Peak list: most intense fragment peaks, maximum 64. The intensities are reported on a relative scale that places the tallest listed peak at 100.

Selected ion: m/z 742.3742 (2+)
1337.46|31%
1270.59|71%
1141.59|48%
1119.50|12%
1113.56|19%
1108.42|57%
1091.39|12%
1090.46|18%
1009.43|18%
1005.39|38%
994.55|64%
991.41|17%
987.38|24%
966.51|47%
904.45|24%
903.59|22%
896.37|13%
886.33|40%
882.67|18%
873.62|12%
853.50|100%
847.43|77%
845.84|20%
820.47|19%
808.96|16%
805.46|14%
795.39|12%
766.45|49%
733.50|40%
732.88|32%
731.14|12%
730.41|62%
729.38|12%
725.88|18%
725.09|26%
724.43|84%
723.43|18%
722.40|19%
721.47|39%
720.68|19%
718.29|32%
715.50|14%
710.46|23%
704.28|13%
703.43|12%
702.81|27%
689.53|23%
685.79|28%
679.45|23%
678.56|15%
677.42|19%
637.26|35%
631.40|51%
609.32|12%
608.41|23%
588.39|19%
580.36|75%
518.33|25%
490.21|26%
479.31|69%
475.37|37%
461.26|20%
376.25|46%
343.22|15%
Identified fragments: 479.31 = y4, 580.36 = y5, 679.45 = y6, 766.45 = y7, 853.50 = y8, 966.51 = y9, 1113.56 = y10, 518.33 = b5, 631.40 = b6, 718.29 = b7, 805.46 = b8, 904.45 = b9, 1119.50 = b11, 461.26 = y4-18, 343.22 = a4, 490.21 = a5, 733.50 = precursor-18(2+)
Putative IDs:
1. ALDAFISSVTNAM(ox)K: confident, 98%
Calculated mass: 1482.7388 Da; Matched intensity: 33%; Cleavages seen: 8 of 13; From protein: DNA-binding protein HU-beta (hupB, A0A0P0EZV0); Protein positions: 24-37; Precursor neutral mass: 1482.734 Da

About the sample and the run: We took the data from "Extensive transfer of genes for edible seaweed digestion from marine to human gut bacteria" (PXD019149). Source species: Bacteroides thetaiotaomicron. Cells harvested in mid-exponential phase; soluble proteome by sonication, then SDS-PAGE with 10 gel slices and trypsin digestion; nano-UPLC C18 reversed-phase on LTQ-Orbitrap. Conditions of this sample: strain: 3731. Cleavage enzyme: trypsin. Acquisition details: instrument LTQ Orbitrap Classic, fragmentation CID. Fragment m/z values are accurate only to about 0.5.